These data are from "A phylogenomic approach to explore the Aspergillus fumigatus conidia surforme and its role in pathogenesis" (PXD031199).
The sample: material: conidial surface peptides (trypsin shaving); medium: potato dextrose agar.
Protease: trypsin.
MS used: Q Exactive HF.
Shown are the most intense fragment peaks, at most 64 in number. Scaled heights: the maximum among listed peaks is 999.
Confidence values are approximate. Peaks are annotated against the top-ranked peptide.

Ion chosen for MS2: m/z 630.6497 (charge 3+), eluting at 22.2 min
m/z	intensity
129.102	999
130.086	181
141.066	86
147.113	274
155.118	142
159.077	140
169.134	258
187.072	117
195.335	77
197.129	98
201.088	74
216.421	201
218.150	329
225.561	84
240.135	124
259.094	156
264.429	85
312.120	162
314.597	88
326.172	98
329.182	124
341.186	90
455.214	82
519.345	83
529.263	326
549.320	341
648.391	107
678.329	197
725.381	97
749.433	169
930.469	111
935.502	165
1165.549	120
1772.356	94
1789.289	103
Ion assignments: 147.113 (y1 +K), 218.150 (y2 +A), 678.329 (y6), 1165.549 (y10), 529.263 (b5), 725.381 (b7 +PV), 129.102 (y1-H2O), 130.086 (y1-NH3), 329.182 (y3-H2O), 240.135 (b2-H2O), 326.172 (int PVE), 455.214 (int PVEE)
What it could be: {"KEEAAPVEETKETTEAK": "high"}
Mods: none | Theoretical neutral mass: 1888.9266 Da | Precursor mass error: +0.4 ppm | Explained intensity: 49% | Cleavages seen: 5 of 16 | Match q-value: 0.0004 | Order not shown by the fragments: K1-A5, P6-V7, E8-K11, E12-E15